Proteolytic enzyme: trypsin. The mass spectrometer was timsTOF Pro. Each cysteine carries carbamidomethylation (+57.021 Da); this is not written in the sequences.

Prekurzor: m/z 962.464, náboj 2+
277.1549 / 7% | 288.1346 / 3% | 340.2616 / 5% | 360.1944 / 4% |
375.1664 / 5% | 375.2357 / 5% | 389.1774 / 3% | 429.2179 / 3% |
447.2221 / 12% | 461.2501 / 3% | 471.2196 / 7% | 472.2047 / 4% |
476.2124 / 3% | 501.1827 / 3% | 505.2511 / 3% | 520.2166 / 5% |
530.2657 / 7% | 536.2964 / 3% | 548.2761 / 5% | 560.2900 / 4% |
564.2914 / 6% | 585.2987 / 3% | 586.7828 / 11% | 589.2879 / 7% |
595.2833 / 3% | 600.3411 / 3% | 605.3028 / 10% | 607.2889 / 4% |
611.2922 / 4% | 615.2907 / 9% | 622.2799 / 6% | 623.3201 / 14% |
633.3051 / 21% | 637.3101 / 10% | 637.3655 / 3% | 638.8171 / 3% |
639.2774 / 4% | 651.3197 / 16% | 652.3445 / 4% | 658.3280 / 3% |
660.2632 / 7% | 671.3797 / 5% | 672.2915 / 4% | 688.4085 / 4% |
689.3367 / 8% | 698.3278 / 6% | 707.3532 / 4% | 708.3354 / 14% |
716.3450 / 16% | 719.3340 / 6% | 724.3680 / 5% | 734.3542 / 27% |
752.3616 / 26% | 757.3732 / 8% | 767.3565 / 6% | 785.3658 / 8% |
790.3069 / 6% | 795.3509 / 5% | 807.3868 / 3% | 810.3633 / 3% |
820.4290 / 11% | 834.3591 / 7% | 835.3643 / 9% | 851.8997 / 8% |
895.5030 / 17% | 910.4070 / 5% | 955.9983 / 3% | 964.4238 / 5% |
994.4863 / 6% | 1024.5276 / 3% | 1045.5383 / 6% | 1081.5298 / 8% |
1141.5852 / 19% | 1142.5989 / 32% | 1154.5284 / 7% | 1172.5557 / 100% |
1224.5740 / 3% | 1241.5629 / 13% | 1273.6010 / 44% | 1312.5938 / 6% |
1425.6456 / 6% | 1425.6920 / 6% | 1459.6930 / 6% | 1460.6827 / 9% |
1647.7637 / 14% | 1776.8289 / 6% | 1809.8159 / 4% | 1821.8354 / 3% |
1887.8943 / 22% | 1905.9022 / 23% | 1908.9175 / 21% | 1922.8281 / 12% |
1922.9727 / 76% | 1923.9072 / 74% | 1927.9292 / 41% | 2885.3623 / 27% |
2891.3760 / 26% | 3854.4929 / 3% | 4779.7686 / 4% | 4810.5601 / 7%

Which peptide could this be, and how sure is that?
LYSTWTPLQDEETNAR
Certainty: 99%

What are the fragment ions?
b2 277.15
y3 360.19
STW internal 375.17
b4-H2O 447.22
y4 461.25
STWT internal 476.21
y10(2+) 586.78
a5 623.32
b5-H2O 633.31
y11(2+) 637.31
b5 651.32
y6 719.33
a6 724.37
b6-H2O 734.35
b6 752.36
y7 834.36
y10 1172.56
y11 1273.60
y12 1459.69
y14 1647.76
prec 1923.91

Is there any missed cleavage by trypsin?
There are none.

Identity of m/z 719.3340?
The peak at m/z 719.3340 is the ion y6, which here means the last 6 residues (EETNAR), charge 1+.